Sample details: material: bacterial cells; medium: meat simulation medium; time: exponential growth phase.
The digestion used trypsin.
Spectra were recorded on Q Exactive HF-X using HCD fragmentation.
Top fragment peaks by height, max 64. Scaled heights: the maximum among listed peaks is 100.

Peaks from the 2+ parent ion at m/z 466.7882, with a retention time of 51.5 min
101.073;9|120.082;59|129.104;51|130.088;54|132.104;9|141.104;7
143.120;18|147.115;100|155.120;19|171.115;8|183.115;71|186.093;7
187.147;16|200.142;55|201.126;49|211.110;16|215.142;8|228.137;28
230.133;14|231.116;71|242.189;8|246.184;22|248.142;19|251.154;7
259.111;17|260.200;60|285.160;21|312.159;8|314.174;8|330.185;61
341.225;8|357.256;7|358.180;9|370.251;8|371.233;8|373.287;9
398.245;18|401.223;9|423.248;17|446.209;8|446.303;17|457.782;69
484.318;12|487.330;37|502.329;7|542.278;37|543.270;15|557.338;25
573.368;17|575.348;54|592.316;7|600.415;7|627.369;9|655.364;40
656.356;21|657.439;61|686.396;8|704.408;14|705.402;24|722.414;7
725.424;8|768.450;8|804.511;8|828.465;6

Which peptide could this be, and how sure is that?
QFGLNIIK [99%]

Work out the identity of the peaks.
{"101.073": "a(1)", "120.082": "imm(F)", "129.104": "y(1)-H2O", "130.088": "y(1)-NH3", "147.115": "y(1)", "248.142": "a(2)", "259.111": "b(2)-NH3", "260.200": "y(2)", "285.160": "internal GLN", "341.225": "internal LNI", "373.287": "y(3)", "398.245": "internal GLNI", "457.782": "prec-H2O++", "487.330": "y(4)", "542.278": "b(5)-H2O", "600.415": "y(5)", "655.364": "b(6)-H2O", "657.439": "y(6)", "768.450": "b(7)-H2O", "804.511": "y(7)"}
Further peaks fit a co-eluting peptide: KLELPSGVAIEIK [z=3] - b(2) 242.189, b(3) 371.233, b(4) 484.318, y(4) 502.329, y(5) 573.368, b(7) 725.424